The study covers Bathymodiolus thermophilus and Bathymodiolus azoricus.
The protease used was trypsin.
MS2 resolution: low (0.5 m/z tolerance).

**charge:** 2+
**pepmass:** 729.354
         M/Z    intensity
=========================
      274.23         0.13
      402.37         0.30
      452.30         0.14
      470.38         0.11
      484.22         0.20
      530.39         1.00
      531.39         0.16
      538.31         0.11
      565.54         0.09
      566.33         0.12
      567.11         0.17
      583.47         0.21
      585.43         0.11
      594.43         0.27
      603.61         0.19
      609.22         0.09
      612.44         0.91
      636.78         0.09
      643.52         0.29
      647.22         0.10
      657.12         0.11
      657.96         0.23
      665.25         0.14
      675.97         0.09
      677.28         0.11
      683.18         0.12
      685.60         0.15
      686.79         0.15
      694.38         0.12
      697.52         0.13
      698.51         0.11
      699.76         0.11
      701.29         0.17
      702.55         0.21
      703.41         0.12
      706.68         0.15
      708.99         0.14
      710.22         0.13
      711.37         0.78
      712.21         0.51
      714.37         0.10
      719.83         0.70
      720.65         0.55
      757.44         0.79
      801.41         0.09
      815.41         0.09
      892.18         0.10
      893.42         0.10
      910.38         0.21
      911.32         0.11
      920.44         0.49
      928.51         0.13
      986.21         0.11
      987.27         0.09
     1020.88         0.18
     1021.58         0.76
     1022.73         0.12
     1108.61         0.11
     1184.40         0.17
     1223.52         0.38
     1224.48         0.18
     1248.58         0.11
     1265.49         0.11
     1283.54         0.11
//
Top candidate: SFN(deam)STYNIQQVR (confident)
Formula: C63H96N18O22; Intensity explained: 47%; Bonds covered: 10 of 11
Peaks accounted for:
- y2, 274.23
- y3, 402.37
- y4, 530.39
- y4 iso1, 531.39
- b5, 538.31
- y10++, 612.44
- y5, 643.52
- b6, 701.29
- y6, 757.44
- b7, 815.41
- b8-H2O, 910.38
- b8-H2O iso1, 911.32
- y7, 920.44
- b8, 928.51
- y8, 1021.58
- y8 iso1, 1022.73
- y9, 1108.61
- b10, 1184.40
- y10, 1223.52
- y10 iso1, 1224.48
- b11, 1283.54